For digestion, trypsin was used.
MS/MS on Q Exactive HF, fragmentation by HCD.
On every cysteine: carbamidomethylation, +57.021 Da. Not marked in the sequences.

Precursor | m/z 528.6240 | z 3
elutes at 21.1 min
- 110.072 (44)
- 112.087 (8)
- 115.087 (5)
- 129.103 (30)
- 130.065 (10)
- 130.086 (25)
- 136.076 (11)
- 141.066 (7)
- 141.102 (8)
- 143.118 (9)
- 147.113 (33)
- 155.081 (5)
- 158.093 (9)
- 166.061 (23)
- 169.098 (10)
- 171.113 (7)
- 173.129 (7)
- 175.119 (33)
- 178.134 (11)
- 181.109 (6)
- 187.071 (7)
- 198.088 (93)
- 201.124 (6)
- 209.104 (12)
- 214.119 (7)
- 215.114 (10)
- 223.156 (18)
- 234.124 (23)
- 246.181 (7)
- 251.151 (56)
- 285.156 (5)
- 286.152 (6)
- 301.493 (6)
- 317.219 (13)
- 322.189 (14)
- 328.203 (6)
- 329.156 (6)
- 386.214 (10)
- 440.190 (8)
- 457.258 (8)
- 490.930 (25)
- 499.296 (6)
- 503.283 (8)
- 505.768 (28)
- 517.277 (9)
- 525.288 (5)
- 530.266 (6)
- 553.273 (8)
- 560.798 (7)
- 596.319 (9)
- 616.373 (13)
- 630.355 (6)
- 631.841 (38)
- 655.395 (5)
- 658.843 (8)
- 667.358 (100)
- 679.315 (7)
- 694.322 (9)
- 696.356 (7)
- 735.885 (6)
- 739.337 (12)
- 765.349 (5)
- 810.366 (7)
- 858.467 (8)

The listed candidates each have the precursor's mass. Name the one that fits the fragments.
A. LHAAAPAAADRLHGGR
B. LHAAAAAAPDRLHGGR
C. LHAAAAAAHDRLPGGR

Choice C (LHAAAAAAHDRLPGGR). Matched fragment ions of the b and y series: 8 for A, 9 for B and 13 for C.

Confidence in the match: 99%
Peaks accounted for:
667.358  y14^2+
251.151  b2
110.072  Imm-H
631.841  y13^2+
175.119  y1
223.156  a2
322.189  b3
209.104  internal-HA
215.114  y2-NH3
386.214  y4
158.093  y1-NH3
596.319  y12^2+
658.843  y14-NH3^2+
112.087  Imm-R-NH3
560.798  y11^2+
214.119  internal-AAA
696.356  b15-H2O^2+
328.203  y6^2+
499.296  y5
735.885  y15^2+
181.109  internal-HA-CO
155.081  internal-PG
525.288  y10^2+
655.395  y6
285.156  internal-AAAA